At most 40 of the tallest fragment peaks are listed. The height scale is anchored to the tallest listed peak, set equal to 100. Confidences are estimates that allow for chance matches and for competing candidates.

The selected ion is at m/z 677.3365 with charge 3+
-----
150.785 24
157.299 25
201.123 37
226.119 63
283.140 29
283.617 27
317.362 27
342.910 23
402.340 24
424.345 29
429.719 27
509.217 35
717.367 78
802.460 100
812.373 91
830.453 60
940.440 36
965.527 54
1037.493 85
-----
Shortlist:
  DIFRANIYPQGFVSC[Carbamidomethyl]SR (confidence 0.90)
Calculated mass: 2028.9840 Da; Share of listed intensity explained: 70%; Bonds covered: 6 of 16; Protein match: Eosinophil peroxidase (Epx, D3ZSY4)
What each peak is: 201.123 a2; 226.119 PQ internal; 283.140 PQG internal; 509.217 y4; 717.367 b6; 802.460 a7; 812.373 y7; 830.453 b7; 940.440 y8; 1037.493 y9

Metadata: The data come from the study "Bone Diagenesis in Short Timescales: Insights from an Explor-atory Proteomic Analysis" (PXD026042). The biological material was derived from Rattus rattus. Bone decalcified in 10% formic acid; the insoluble pellet was extracted with guanidine hydrochloride, buffer-exchanged, reduced, alkylated, trypsin-digested and C18-desalted; nanoLC-MS/MS on a Q Exactive Plus with a top-10 DDA method. Recorded for this sample: material: limb bone; extract: acid-insoluble guanidine hydrochloride extract. The peptides come from proteins digested with trypsin.